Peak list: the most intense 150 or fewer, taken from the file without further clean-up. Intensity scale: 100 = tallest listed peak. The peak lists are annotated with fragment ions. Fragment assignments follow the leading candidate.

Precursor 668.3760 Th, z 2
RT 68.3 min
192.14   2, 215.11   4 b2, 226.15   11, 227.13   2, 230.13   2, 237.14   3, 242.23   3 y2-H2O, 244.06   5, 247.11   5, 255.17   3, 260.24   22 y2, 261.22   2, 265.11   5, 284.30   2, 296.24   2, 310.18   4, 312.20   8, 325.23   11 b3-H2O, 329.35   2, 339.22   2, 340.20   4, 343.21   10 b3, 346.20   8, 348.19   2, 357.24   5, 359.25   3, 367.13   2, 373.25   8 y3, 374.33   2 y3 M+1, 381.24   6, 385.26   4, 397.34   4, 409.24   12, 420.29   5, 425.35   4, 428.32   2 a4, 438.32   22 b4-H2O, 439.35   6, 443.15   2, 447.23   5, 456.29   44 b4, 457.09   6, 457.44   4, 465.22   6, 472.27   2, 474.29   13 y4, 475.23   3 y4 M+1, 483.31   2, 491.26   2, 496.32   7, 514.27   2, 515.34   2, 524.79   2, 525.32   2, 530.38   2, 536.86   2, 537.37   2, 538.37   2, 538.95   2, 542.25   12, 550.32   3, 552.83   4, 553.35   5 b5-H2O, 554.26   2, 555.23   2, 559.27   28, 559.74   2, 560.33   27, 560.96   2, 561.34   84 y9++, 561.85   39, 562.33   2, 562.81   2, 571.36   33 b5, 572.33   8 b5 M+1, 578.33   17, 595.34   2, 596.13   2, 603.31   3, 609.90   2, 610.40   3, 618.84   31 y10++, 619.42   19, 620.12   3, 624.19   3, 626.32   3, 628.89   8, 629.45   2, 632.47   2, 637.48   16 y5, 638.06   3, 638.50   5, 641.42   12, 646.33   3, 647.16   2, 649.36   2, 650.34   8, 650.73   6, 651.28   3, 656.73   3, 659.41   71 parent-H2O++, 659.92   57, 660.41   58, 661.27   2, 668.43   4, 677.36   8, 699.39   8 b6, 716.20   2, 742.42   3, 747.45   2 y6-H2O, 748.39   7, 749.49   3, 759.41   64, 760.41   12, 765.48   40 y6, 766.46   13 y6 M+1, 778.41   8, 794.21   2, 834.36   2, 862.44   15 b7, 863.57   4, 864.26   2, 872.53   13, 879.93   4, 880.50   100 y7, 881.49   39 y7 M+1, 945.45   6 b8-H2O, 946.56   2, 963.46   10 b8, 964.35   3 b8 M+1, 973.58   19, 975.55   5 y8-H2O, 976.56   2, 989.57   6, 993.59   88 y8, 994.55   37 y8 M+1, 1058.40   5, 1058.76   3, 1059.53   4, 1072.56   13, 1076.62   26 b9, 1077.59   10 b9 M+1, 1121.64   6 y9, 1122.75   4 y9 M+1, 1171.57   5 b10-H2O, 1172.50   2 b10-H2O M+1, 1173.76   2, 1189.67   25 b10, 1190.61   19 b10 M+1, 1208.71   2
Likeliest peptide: VDKLDQYTILK (0.99)
PTMs: none | Formula: C61H102N14O19 | Calculated monoisotopic mass: 1334.7446 Da | Mass error: -5.3 ppm | Explained intensity: 54% | Measured neutral mass: 1334.737 Da

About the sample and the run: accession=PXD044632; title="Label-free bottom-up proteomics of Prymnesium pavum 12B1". Organism: Prymnesium parvum. Sample conditions: strain: 12B1; material: lyophilized cell pellet; extract: tryptic peptides (urea/SDS lysate). Proteolysis was carried out with trypsin. The peptide ions were fragmented by CID; the mass spectrometer was Orbitrap Fusion. Expect fragment mass errors of up to 0.5 m/z.